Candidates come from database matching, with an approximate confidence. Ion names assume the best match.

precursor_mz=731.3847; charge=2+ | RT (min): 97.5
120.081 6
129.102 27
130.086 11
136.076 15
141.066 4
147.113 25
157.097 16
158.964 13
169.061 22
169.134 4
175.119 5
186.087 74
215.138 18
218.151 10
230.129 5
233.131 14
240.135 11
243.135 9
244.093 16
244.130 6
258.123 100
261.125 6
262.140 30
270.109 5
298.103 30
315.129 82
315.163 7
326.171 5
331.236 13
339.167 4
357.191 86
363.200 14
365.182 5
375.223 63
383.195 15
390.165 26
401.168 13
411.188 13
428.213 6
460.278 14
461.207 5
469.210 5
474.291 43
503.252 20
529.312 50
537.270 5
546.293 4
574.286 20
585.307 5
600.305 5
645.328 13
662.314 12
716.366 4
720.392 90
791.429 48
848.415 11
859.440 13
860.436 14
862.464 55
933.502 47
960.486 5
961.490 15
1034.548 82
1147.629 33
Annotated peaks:
147.113 y1+
218.151 y2+
331.236 y3+
460.278 y4+
720.392 y6+
791.429 y7+
862.464 y8+
933.502 y9+
1034.548 y10+
1147.629 y11+
186.087 b2+
315.129 b3+
428.213 b4+
600.305 b6+
129.102 y1-H2O+
130.086 y1-NH3+
169.061 b2-NH3+
298.103 b3-NH3+
411.188 b4-NH3+
215.138 int LT
240.135 int AAP
243.135 int EL
244.093 int NE
244.130 int TAA
261.125 int PY
390.165 int PYE
503.252 int PYEL
574.286 int PYELA
136.076 Imm-Y
Proposed peptides:
1. ANELTAAAPYELAK 99%
Modified residues: none
Mass error: +2.6 ppm
Share of listed intensity explained: 57%
Bonds covered: 11 of 13
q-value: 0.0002
From protein: Chitin synthase regulator SKT5 (SKT5, P34226)
Location: 381-394
Taxon: Saccharomyces cerevisiae
Residues whose order the peaks leave open: A1-N2, P9-Y10

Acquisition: The sample was taken from Saccharomyces cerevisiae. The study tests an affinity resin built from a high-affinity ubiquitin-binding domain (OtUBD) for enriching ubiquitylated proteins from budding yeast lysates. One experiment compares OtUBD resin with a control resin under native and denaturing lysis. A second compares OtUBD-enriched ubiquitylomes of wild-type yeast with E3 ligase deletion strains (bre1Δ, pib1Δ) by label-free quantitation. Sample details: material: whole cell lysate, affinity pulldown eluate; medium: YPD; time: mid-exponential phase. The proteins were cleaved with trypsin. Note that the instrument was Q Exactive.